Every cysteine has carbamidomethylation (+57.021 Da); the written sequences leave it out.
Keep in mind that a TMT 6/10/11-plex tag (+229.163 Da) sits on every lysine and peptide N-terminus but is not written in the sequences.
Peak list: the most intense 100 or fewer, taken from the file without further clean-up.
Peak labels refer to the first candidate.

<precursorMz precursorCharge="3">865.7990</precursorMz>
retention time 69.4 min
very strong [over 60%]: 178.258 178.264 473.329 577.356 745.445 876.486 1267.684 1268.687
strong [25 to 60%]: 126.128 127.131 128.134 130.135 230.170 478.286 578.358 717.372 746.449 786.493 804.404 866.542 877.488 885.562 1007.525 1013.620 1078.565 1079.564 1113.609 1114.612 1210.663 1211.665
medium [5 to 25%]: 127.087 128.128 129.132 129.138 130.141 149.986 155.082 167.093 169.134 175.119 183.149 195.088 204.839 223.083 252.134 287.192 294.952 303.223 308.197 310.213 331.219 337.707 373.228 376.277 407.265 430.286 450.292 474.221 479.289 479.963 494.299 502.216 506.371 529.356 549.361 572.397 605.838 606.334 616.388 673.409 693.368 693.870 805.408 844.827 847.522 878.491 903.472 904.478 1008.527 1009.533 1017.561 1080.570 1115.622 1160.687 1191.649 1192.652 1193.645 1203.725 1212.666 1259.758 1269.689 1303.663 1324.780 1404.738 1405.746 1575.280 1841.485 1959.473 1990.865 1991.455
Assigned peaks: 175.119 is y1+, 717.372 is y6+, 804.404 is y7+, 903.472 is y8+, 1113.609 is y10+, 1210.663 is y11+, 605.838 is y11++, 1267.684 is y12+, 1404.738 is y13+, 331.219 is b1+, 478.286 is b2+, 577.356 is b3+, 745.445 is b5+, 876.486 is b6+, 1007.525 is b7+, 1078.565 is b8+, 1191.649 is b9+, 693.368 is b11++, 1192.652 is y11-H2O+, 693.870 is y13-H2O++, 303.223 is a1+, 450.292 is a2+, 549.361 is a3+, 127.087 is int. GP-CO, 155.082 is int. GP, 167.093 is int. HG-CO, 195.088 is int. HG, 252.134 is int. GPP, 308.197 is int. PPI, 310.213 is int. PIV, 407.265 is int. PPIV, 494.299 is int. PPIVS, 502.216 is int. PAMMA, 230.170 is whole tag, 126.128 is reporter, 127.131 is reporter, 128.128 is reporter, 128.134 is reporter, 129.132 is reporter, 129.138 is reporter, 130.135 is reporter, 130.141 is reporter, 479.289 is b2+ 13C, 578.358 is b3+ 13C, 606.334 is y11++ 13C, 746.449 is b5+ 13C, 805.408 is y7+ 13C, 877.488 is b6+ 13C, 878.491 is b6+ 13C2, 904.478 is y8+ 13C, 1008.527 is b7+ 13C, 1009.533 is b7+ 13C2, 1079.564 is b8+ 13C, 1080.570 is b8+ 13C2, 1114.612 is y10+ 13C, 1115.622 is y10+ 13C2, 1193.645 is y11-H2O+ 13C, 1211.665 is y11+ 13C, 1212.666 is y11+ 13C2, 1268.687 is y12+ 13C, 1269.689 is y12+ 13C2
Possible peptides:
1. TFVPAMMAIHGPPIVSPVVCSR (prob. 0.99)
Chemical formula: C114[13C]4H192N29[15N]O29S3
Calculated monoisotopic mass: 2594.3738 Da
Bond coverage: 15 of 21
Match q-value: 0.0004
Source protein: Mediator of RNA polymerase II transcription subunit 15 (Med15, G3HG10)

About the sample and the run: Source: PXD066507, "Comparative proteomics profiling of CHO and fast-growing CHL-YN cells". Taxonomy: Cricetulus griseus. Sample details: tmt channels: CHO-K1-IgG cells, CHL-YN-IgG cells, lung tissue (triplicates); fraction: 23. The proteins were cleaved with trypsin. Mass spectrometer Orbitrap Fusion Lumos, fragmentation HCD.